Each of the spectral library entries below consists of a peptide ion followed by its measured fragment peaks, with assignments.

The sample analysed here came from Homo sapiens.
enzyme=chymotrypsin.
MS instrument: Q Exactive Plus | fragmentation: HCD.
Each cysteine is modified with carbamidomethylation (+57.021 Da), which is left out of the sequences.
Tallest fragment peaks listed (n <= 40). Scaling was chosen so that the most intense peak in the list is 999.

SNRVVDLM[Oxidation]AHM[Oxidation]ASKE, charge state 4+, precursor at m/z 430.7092
215.132 | 999
129.102 | 987
457.251 | 957 = b4
358.183 | 919 = b3
264.666 | 691
201.123 | 421 = int. DL-CO
550.755 | 420 = y10-CH4SO++
206.618 | 331
148.060 | 311 = y1
582.754 | 301 = y10++
468.699 | 300 = y8++
671.345 | 260 = b6
436.700 | 227 = y8-CH4SO++
256.153 | 196
525.239 | 196 = y9++
493.241 | 191 = b9-NH3++
276.155 | 183 = y2
110.071 | 176 = H immonium
179.595 | 175 = b3++
395.179 | 165 = y7++
789.350 | 159 = y7
440.225 | 158 = b4-NH3
654.321 | 153 = b6-NH3
363.184 | 152 = y3
342.224 | 134
718.317 | 133 = y6
341.155 | 128 = b3-NH3
523.599 | 126
725.351 | 124 = y7-CH4SO
102.055 | 122 = E immonium
518.754 | 121
581.256 | 121 = y5
325.197 | 107
517.259 | 103 = y5-CH4SO
206.126 | 101
434.224 | 100 = y4
541.749 | 100
872.393 | 98 = y8-CH4SO
584.324 | 96
229.118 | 95 = int. DL
Confidence: 99%

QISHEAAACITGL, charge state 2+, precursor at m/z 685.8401
968.422 | 999 = b9
359.028 | 777
808.393 | 748 = b8
361.026 | 715
159.076 | 670
290.170 | 665 = y3
431.086 | 647
133.043 | 631 = C(cam) immonium
391.198 | 620
189.123 | 557 = y2
132.102 | 443 = y1
129.102 | 435
292.128 | 429
877.412 | 420
357.068 | 396
355.069 | 390
136.075 | 360
439.211 | 360
215.139 | 356
430.088 | 354
429.087 | 351
951.403 | 351 = b9-NH3
484.714 | 320 = b9++
737.359 | 317 = b7
720.332 | 315 = b7-NH3
791.365 | 303 = b8-NH3
239.094 | 302
583.268 | 290 = b11-NH3++
120.081 | 283
430.204 | 243
1081.508 | 235 = b10
225.042 | 230
475.710 | 228 = b9-H2O++
470.717 | 227
373.187 | 225
264.134 | 218
210.025 | 212
143.118 | 206
246.126 | 206
413.216 | 204
Confidence: 99%